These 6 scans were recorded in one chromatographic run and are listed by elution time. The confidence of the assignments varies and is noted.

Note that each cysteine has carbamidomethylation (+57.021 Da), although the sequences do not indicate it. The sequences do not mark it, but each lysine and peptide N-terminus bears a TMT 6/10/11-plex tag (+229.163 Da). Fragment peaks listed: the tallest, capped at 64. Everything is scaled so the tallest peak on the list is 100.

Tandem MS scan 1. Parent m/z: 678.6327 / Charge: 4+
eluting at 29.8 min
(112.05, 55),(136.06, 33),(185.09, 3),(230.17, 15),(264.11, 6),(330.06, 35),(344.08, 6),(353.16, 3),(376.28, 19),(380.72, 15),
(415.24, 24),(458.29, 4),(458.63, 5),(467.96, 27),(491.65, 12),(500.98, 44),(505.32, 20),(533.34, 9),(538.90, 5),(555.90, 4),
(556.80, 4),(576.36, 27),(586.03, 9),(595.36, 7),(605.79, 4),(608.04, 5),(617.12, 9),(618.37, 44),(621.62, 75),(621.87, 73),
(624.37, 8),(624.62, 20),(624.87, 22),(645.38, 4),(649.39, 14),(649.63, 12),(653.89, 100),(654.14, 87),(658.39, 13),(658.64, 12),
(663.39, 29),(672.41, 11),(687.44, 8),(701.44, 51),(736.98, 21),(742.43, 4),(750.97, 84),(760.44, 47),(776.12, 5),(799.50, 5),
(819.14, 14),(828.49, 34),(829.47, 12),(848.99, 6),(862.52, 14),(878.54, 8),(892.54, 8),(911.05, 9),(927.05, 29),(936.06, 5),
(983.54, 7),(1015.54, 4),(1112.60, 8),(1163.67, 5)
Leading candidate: KQAEKEVPWS[+79.9663]PSAEK via the M+1 peak
Assignment confidence: very strong
Theoretical neutral mass: 2709.4914 Da; Share of listed intensity explained: 53%; Bonds covered: 10 of 14; Organism: Homo sapiens
Explained peaks: precursor-H3PO4^4 (653.89), precursor-H3PO4^4 M+1 (654.14), b7^2 (750.97), b6^2 (701.44), y5 (760.44), b7^3 (500.98), b10-H3PO4^2 (927.05), y4 (663.39), b6^3 (467.96), y3 (576.36), y6-H3PO4^2 (415.24), y2 (505.32), y1 (376.28), whole tag (230.17), y5^2 (380.72), y6-H3PO4 (829.47), b8^3 (533.34), y8-H3PO4 (1112.60), b9^2 (892.54), b9^3 (595.36), b8^2 (799.50), y8^2 (605.79), y4-H2O (645.38), b4^2 (458.29), y8-H3PO4^2 (556.80), y7-H3PO4 (1015.54), y5-H2O (742.43), int. PS (185.09)

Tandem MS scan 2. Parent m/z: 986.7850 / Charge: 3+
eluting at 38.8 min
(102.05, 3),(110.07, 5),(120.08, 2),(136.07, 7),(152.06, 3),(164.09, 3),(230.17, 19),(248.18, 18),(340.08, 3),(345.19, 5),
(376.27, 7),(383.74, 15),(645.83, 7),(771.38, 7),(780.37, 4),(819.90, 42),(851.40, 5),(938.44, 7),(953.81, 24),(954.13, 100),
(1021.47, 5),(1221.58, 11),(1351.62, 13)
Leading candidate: DYNASASTIS[+79.9663]PPSSMEEDKFSR via the M+1 peak
Assignment confidence: moderate
Other possibilities: DYNASAST[+79.9663]ISPPSSMEEDKFSR via the M+1 peak - very weak
The fragments leave the site open.
Organism: Homo sapiens
Explained peaks for the leading candidate: y12^2 (819.90), whole tag (230.17), y4^2 (383.74), b10-H3PO4 (1221.58), b7 (938.44), y11^2 (771.38), b6 (851.40), b1 (345.19), b8-H2O (1021.47), b5 (780.37), imm E (102.05), imm F (120.08)

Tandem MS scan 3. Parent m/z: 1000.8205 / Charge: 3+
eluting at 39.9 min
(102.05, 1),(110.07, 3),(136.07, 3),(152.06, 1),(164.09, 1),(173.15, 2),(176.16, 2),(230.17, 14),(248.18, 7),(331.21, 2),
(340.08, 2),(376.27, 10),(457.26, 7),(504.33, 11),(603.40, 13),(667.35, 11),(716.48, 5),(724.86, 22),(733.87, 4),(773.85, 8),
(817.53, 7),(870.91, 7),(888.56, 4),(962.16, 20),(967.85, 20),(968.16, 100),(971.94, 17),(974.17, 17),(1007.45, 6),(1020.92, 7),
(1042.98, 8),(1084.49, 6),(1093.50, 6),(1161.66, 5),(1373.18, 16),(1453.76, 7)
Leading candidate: TGS[+79.9663]TSSKEDDYESDAATIVQK via the M+1 peak
Assignment confidence: moderate
Other possibilities: TGSTS[+79.9663]SKEDDYESDAATIVQK via the M+1 peak - very weak; TGSTSS[+79.9663]KEDDYESDAATIVQK via the M+1 peak - very weak
The fragments leave the site open.
Organism: Homo sapiens
Explained peaks for the leading candidate: b10-H3PO4^2 (724.86), b14-H3PO4^2 (971.94), whole tag (230.17), y3 (603.40), b9-H3PO4^2 (667.35), y2 (504.33), y1 (376.27), b16-H3PO4^2 (1042.98), b10^2 (773.85), y5 (817.53), y11 (1453.76), b12-H3PO4^2 (870.91), b14^2 (1020.92), b3-H3PO4 (457.26), b15-H3PO4^2 (1007.45), b17-H3PO4^2 (1093.50), y4 (716.48), y9 (1161.66), y6 (888.56), b1 (331.21), imm E (102.05)

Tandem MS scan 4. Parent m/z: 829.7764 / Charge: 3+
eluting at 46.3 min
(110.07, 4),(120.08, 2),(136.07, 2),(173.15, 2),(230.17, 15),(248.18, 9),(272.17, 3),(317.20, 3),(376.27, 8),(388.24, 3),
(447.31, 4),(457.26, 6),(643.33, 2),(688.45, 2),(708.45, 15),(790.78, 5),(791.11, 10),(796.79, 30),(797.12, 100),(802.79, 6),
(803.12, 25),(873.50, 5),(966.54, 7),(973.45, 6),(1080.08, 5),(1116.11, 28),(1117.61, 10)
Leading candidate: SAS[+79.9663]WGSADQLKEQIAK via the M+1 peak
Assignment confidence: very strong
Theoretical neutral mass: 2485.3186 Da; Share of listed intensity explained: 65%; Bonds covered: 8 of 15; Organism: Homo sapiens
Explained peaks: precursor-H3PO4^3 M+1 (797.12), precursor-H3PO4^3 (796.79), whole tag (230.17), y8^2 (708.45), y1 (376.27), y13^2 (966.54), b3-H3PO4 (457.26), b8-H3PO4 (973.45), y12^2 (873.50), y2 (447.31), b1 (317.20), b2 (388.24), y4 (688.45), b4-H3PO4 (643.33)

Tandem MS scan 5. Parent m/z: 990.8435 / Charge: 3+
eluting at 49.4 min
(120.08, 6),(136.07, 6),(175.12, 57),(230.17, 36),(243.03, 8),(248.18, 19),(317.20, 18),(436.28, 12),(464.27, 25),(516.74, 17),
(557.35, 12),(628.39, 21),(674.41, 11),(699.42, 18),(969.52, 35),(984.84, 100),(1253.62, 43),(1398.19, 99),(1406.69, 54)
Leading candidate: SFPLWYEEALKDEEERAQDR via the M+1 peak
Assignment confidence: strong
Theoretical neutral mass: 2968.4972 Da; Share of listed intensity explained: 78%; Bonds covered: 5 of 19; Organism: Homo sapiens
Explained peaks: precursor-NH3^3 (984.84), b19^2 (1398.19), y1 (175.12), y18^2 (1253.62), whole tag (230.17), b12^2 (969.52), b2 (464.27), b1 (317.20), y8^2 (516.74), a2 (436.28), b4 (674.41), imm Y (136.07), imm F (120.08)

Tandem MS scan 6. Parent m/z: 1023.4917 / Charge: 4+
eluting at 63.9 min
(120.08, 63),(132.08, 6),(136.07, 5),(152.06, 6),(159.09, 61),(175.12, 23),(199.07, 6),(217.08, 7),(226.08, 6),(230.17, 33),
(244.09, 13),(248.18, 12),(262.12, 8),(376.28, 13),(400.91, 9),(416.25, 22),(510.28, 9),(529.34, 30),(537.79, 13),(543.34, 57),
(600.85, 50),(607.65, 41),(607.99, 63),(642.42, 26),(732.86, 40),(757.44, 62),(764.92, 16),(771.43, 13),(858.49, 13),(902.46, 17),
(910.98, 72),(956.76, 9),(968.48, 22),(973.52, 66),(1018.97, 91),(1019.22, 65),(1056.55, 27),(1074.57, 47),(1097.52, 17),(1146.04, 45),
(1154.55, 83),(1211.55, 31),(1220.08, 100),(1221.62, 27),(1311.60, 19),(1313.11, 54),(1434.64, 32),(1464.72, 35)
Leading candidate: WILDTDTFNEWMNEEDYEVNDDKNPVSRR via the M+2 peak
Assignment confidence: very strong
Theoretical neutral mass: 4087.9264 Da; Share of listed intensity explained: 82%; Bonds covered: 18 of 28; Organism: Homo sapiens
Explained peaks: y18^2 (1220.08), y17^2 (1154.55), y13^2 (910.98), b6 (973.52), imm F (120.08), y13^3 M+1 (607.99), b4 (757.44), imm W (159.09), y7^2 (543.34), y19^2 (1313.11), y8^2 (600.85), b7 (1074.57), y17-NH3^2 (1146.04), y13^3 (607.65), b10 (1464.72), whole tag (230.17), y21^2 (1434.64), y18-NH3^2 (1211.55), b2 (529.34), b8 (1221.62), b7-H2O (1056.55), b3 (642.42), y1 (175.12), b1 (416.25), y14^2 (968.48), y16^2 (1097.52), y13-NH3^2 (902.46), y11^2 (764.92), b5 (858.49), int. NE (244.09), y8^3 (400.91), y21^3 (956.76), y11^3 (510.28), int. FN (262.12), int. DT (217.08), int. DT-H2O (199.07), int. NE-H2O (226.08)

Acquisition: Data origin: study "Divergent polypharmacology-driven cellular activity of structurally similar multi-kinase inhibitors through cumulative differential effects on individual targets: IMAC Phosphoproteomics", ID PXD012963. Taxonomy: Homo sapiens. Sample conditions: strain: NCI-H1155; material: cells; health: lung cancer cell line; dose: 1 µM; time: 3 h; extract: IMAC phosphopeptide enrichment; tmt channels: DMSO vehicle, foretinib, cabozantinib (duplicates each). The digest was prepared with trypsin. The data come from Q Exactive.